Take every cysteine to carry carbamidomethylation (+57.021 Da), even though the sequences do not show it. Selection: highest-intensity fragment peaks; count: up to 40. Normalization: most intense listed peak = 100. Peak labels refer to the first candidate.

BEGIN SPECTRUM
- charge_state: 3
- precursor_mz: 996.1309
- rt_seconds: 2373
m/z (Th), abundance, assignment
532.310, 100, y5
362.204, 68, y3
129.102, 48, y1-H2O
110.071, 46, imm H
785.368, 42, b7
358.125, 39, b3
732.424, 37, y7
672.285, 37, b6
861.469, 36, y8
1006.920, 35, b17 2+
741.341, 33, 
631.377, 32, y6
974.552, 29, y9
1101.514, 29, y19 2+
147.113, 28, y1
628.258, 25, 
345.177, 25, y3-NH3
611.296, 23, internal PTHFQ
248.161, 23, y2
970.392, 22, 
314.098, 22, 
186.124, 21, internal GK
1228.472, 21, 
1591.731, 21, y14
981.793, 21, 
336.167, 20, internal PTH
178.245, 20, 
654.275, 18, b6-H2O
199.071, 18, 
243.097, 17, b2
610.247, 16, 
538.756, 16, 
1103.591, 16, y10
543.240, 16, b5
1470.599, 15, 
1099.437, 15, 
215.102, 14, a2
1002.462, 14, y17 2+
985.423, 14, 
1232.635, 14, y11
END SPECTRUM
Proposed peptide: [Delta:H(2)C(2)]-TDDGKEIPTHFQEDDEEIETVGINTK (85%); alternatively something unlisted (15%)
Mods: an acetaldehyde adduct on the N-terminus
Precursor error: -0.6 ppm
Explained intensity: 77%
Backbone bonds with an ion: 17 of 25
Neutral mass: 2985.371 Da

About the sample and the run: Sampled organism(s): Prevotella intermedia ATCC 25611 = DSM 20706. Cells lysed and fractionated; SDS-PAGE into 12 gel segments, in-gel trypsin digestion; Dionex UHPLC with Orbitrap Fusion Lumos, FAIMS, HCD/CID/ETD/EThcD. The sample: strain: ATCC 25611. Digestion: trypsin. Run on Orbitrap Fusion Lumos.